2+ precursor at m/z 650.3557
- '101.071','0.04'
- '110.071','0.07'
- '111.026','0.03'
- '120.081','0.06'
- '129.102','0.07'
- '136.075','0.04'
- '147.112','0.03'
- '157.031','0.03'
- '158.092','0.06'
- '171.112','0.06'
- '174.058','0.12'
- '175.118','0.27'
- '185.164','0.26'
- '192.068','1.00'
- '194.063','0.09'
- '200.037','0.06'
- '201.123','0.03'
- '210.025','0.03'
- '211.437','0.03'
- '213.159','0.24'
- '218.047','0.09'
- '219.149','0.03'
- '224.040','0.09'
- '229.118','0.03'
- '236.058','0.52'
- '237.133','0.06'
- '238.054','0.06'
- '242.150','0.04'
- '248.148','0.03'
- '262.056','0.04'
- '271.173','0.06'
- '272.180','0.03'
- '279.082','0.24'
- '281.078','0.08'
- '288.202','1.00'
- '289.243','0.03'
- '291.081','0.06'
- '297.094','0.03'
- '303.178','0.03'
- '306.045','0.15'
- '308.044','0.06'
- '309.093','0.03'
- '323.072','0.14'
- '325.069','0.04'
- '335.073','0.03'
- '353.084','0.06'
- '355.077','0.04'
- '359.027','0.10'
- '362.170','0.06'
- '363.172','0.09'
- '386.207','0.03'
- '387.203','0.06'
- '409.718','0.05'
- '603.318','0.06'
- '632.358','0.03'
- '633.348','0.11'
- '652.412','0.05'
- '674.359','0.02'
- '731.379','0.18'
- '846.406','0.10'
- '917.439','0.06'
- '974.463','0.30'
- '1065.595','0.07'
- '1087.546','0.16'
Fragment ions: {"101.071": "Imm-Q", "158.092": "y1-NH3", "175.118": "y1", "185.164": "a2", "213.159": "b2", "242.150": "IGA internal", "603.318": "y5", "674.359": "y6", "731.379": "y7", "846.406": "y8", "917.439": "y9", "974.463": "y10", "1087.546": "y11"}
Leading candidate: LVIGADGANSQVR (confidence 0.99)
PTMs: none; Elemental formula: C54H94N18O19; Theoretical neutral mass: 1298.6943 Da; Intensity explained: 25%; Neutral mass: 1298.697 Da; Order not shown by the fragments: L1-V2, N9-V12

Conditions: Proteins were digested with trypsin. The peptides were measured on Q Exactive HF.